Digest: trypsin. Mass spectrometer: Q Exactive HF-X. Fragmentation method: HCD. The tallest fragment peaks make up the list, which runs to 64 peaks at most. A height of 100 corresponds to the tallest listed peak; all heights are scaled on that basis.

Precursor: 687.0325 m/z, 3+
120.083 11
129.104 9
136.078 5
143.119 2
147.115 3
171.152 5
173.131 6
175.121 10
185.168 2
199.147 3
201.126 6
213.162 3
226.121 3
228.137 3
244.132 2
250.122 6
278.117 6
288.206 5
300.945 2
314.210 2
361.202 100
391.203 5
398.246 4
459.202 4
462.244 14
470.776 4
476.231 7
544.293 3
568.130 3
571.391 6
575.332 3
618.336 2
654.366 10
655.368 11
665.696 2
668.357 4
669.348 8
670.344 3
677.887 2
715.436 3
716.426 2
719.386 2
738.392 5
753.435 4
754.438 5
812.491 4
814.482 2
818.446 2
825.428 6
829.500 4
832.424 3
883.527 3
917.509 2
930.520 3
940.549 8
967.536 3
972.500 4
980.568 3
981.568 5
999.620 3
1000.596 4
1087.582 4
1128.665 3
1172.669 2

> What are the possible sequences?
{"AGFIRPVAAGM(ox)FSYLPM(ox)AK": "99%"}

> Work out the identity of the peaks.
ion	m/z
imm(F)	120.083
y1-H2O	129.104
imm(Y)	136.078
y1	147.115
y2-NH3	201.126
y4-CH4SO	398.246
y4	462.244
b10²⁺	470.776
b11²⁺	544.293
y5	575.332
parent-CH4SO³⁺	665.696
y6	738.392
b8	812.491
y7	825.428
b9	883.527
b10	940.549
y8	972.500
b11	1087.582
Likely co-fragmented peptide: NYINIVPPGDIR (2+, m/z 685.89): y1 175.121, b2 278.117, y2 288.206, b3 391.203, b5 618.336, y6 654.366, y7 753.435, y9 980.568